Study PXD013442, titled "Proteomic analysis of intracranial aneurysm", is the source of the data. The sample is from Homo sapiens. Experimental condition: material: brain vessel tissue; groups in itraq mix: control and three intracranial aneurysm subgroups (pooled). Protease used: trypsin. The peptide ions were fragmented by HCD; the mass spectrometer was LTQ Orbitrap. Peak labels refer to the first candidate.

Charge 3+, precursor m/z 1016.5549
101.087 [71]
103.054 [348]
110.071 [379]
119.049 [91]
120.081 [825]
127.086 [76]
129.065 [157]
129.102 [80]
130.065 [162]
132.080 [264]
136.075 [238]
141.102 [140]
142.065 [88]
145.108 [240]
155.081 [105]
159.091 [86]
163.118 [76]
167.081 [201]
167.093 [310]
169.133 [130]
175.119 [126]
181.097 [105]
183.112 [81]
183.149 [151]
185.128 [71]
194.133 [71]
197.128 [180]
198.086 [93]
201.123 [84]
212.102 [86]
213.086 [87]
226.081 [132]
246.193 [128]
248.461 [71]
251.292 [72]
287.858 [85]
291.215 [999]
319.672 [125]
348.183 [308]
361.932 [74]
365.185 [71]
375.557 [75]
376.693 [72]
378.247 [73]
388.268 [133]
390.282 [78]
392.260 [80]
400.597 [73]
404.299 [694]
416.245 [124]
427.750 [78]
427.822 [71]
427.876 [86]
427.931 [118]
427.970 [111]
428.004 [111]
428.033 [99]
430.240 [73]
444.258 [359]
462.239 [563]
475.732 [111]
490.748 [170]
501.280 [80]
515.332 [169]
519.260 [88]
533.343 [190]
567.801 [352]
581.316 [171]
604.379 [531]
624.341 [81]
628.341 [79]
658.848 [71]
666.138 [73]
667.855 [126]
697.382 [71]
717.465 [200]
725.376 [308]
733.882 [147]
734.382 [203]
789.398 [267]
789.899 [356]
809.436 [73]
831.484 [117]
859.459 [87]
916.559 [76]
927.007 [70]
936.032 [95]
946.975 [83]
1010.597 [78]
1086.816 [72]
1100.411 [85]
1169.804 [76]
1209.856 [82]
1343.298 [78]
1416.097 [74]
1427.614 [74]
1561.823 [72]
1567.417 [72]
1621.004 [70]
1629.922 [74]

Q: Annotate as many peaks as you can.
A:
291.215,y1
404.299,y2
533.343,y3
604.379,y4
717.465,y5
916.559,y7
831.484,b5
416.245,b5^2
567.801,b8^2
624.341,b9^2
667.855,b10^2
725.376,b11^2
789.398,b12^2
515.332,y3-H2O
501.280,b7-H2O^2
658.848,b10-H2O^2
145.108,cleaved tag
789.899,b12^2 M+1

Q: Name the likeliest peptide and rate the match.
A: [iTRAQ4plex]-K[iTRAQ4plex]LEGDSTDLSDQIAELQAQIAELK[iTRAQ4plex]
Est. probability: 99%

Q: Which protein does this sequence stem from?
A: Myosin-9 (MYH9, P35579), residues 1052 to 1075.

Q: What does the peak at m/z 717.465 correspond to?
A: The peak at m/z 717.465 is y5: the last 5 residues (IAELK), charge 1+.

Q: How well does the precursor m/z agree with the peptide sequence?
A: Since the calculated m/z is 1016.5539, the error works out to +1.0 ppm.